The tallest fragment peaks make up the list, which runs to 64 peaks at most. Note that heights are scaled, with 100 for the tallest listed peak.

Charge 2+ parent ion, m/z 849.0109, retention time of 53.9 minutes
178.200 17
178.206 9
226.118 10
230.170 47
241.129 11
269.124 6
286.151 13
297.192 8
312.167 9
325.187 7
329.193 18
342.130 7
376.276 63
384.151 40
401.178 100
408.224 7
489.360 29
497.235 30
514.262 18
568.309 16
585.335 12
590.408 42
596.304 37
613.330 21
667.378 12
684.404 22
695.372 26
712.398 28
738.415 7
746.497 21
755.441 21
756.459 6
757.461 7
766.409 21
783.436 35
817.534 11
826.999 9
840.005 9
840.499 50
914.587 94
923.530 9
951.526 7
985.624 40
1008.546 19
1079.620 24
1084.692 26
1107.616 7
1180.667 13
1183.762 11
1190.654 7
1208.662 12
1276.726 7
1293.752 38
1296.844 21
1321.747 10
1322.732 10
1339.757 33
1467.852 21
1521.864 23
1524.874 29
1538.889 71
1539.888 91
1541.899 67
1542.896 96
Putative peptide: REDLVVAPAGVTLK[+229.1629]
Match confidence: 99%
Modifications: a TMT 6/10/11-plex tag on K14 | Molecular formula: C73[13C]4H134N19[15N]O22 | Explained intensity: 64% | Protein: Inosine-5'-monophosphate dehydrogenase 2 (Impdh2, P24547) | Protein's organism: Mus musculus | Measured neutral mass: 1696.007 Da
Assigned peaks: 376.28: y1, 489.36: y2, 590.41: y3, 746.50: y5, 817.53: y6, 914.59: y7, 985.62: y8, 1084.69: y9, 1183.76: y10, 1296.84: y11, 286.15: b2, 401.18: b3, 514.26: b4, 613.33: b5, 712.40: b6, 783.44: b7, 951.53: b9, 1008.55: b10, 1107.62: b11, 1208.66: b12, 1321.75: b13, 269.12: b2-NH3, 384.15: b3-NH3, 497.24: b4-NH3, 596.30: b5-NH3, 695.37: b6-NH3, 766.41: b7-NH3, 1190.65: b12-H2O, 585.34: a5, 684.40: a6, 755.44: a7, 923.53: a9, 1079.62: a11, 1180.67: a12, 1293.75: a13, 840.01: prec-H2O 2+, 840.50: prec-NH3 2+, 226.12: internal PAG, 325.19: internal PAGV, 230.17: tag ion

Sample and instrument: The origin of the sample is Mus musculus. The protease used was trypsin. For these measurements the instrument was Orbitrap Fusion Lumos and fragmentation was done by HCD.